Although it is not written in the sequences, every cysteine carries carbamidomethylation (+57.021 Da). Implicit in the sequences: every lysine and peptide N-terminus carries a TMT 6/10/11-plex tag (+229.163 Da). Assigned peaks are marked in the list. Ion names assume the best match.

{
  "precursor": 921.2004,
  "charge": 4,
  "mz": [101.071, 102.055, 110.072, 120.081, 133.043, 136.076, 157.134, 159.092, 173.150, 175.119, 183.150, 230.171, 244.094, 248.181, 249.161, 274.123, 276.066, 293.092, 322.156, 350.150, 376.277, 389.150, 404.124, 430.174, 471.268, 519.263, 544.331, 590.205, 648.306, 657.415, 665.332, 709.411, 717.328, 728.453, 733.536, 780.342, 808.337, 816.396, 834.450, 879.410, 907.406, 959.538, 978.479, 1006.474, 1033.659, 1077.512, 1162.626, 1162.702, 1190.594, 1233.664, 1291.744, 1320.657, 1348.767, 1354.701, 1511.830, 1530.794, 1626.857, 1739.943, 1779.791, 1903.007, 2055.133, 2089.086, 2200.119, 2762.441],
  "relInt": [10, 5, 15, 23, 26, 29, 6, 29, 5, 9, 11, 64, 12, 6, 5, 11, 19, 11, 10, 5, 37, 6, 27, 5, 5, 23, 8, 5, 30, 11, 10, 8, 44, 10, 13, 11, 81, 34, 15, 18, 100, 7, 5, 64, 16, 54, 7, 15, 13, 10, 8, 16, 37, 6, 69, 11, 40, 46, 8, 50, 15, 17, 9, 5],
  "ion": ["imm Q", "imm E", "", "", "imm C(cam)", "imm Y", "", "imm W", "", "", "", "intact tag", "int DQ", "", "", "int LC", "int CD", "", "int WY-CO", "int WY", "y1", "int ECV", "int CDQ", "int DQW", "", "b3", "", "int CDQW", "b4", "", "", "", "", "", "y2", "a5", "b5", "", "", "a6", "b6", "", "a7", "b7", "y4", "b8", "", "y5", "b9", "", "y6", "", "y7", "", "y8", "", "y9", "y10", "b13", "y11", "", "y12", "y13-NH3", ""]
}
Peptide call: SSDECVVALCDQWYLDYGEENWKK (confident, 99%)
Precursor error: -0.3 ppm
Share of listed intensity explained: 77%
Bonds covered: 18 of 23
Protein match: Leucine--tRNA ligase, cytoplasmic (LARS1, Q9P2J5)
Residues: 518-541
Protein's organism: Homo sapiens
Order taken from the database: S1-D3, C10-Q12, N21-W22

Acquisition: This sample is of Homo sapiens origin. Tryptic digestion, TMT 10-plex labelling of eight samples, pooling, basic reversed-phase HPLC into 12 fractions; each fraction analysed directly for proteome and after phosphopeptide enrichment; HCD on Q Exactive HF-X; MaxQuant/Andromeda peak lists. Sample conditions: strain: iPSC line with NKX2-1 GFP and SFTPC tdTomato reporters; material: iPSC-derived alveolar epithelial type 2 cells; genotype: doxycycline-inducible KRAS G12D in AAVS1; extract: whole proteome; tmt mix: doxycycline vs vehicle. Digestion of the proteins employed trypsin. MS used: Q Exactive HF-X. Fragment m/z values are singly charged equivalents where a charge could be assigned, and as recorded otherwise.